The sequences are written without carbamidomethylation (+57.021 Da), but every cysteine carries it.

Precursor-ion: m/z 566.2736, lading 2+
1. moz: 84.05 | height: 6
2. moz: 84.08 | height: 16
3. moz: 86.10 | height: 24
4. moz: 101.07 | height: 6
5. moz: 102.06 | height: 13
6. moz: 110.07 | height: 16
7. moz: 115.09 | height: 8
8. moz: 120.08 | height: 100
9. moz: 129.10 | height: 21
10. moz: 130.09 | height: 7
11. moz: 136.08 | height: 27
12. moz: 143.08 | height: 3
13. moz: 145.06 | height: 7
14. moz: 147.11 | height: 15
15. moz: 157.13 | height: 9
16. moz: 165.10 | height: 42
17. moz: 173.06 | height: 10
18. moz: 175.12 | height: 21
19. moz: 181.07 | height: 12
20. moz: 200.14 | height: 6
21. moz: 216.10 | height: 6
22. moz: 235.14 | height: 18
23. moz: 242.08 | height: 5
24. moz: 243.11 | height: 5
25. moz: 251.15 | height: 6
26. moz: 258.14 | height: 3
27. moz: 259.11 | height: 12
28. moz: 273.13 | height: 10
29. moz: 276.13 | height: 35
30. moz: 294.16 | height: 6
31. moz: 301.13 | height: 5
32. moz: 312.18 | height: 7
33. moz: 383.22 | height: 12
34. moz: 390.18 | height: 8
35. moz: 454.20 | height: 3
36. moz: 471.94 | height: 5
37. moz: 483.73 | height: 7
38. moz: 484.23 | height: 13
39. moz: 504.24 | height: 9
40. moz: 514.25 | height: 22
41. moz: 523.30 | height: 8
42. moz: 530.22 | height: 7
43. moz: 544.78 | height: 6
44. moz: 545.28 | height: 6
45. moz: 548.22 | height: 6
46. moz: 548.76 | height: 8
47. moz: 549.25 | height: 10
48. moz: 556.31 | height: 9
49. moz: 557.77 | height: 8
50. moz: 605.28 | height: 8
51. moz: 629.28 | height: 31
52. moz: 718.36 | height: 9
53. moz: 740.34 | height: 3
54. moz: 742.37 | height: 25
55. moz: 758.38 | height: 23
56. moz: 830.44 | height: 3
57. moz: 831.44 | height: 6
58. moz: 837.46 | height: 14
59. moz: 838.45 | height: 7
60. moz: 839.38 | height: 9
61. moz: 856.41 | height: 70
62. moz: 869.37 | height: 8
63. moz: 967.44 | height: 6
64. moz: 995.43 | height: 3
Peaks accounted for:
mz,ion
175.12,y(1)
312.18,y(2)
383.22,y(3)
514.25,y(4)
629.28,y(5)
742.37,y(6)
856.41,y(7)
276.13,b(2)
390.18,b(3)
839.38,y(7)-17
967.44,y(8)-17
483.73,y(8)-18(2+)
484.23,y(8)-17(2+)
259.11,b(2)-17
243.11,int(QN)
84.05,imm Q-17
86.10,imm L/I
101.07,imm Q
110.07,imm H
120.08,imm F
Peptide call: FQNLDMAHR 99%
Elemental formula: C48H74N16O14S; Calculated monoisotopic mass: 1130.5291 Da; Order not fixed by the main ion series: F1-Q2

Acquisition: Source species: Homo sapiens. The sample was digested using trypsin. Note that fragmentation was by HCD.